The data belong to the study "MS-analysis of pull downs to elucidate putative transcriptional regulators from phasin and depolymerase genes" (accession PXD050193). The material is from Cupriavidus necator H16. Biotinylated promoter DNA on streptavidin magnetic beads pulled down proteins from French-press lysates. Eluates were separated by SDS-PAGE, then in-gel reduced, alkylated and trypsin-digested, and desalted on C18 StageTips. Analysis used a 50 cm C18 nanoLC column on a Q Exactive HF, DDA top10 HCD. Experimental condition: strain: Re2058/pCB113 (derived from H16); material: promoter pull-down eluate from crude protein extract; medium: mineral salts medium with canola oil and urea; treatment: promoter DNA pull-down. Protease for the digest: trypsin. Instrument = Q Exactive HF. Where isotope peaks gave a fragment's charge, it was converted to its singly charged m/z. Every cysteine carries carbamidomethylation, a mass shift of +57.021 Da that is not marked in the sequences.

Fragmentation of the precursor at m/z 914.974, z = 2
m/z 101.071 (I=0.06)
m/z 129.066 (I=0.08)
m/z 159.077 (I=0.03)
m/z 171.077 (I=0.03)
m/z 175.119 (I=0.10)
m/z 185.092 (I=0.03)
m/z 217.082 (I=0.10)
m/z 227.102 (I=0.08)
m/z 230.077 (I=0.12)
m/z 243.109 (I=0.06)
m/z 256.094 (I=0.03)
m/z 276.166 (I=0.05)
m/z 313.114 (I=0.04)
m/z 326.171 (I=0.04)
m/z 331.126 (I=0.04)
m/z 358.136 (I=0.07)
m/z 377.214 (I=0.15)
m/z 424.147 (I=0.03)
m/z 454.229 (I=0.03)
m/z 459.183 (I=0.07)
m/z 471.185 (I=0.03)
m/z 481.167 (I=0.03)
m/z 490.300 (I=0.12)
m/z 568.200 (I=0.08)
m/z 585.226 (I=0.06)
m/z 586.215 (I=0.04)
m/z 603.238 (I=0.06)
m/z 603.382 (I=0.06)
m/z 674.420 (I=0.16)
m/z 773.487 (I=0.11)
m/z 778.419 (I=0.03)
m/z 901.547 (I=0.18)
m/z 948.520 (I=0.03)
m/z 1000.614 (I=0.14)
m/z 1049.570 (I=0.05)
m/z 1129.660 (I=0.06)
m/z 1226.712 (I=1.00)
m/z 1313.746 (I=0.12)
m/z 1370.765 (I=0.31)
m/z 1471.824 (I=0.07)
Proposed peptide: GANDTGSPEVQVALLTTR
How sure: 99%
Molecular formula: C76H129N23O29
Explained intensity: 91%
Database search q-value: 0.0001
Protein match: Small ribosomal subunit protein uS15 (rpsO, Q0KCT5)
Residues: 18-35
Taxon: Cupriavidus necator
Neutral mass: 1827.933 Da
Order not shown by the fragments: G1-A2
Peak labels: 101.07: a2+, 129.07: b2+, 159.08: int TG, 175.12: y1+, 185.09: int SP, 217.08: int DT, 227.10: int PE, 230.08: int ND, 243.11: b3+, 276.17: y2+, 313.11: int NDT-H2O, 326.17: int PEV, 331.13: int NDT, 358.14: b4+, 377.21: y3+, 454.23: int PEVQ, 459.18: b5+, 490.30: y4+, 585.23: b7-H2O+, 586.22: b7-NH3+, 603.24: b7+, 603.38: y5+, 674.42: y6+, 773.49: y7+, 901.55: y8+, 1000.61: y9+, 1129.66: y10+, 1226.71: y11+, 1313.75: y12+, 1370.77: y13+, 1471.82: y14+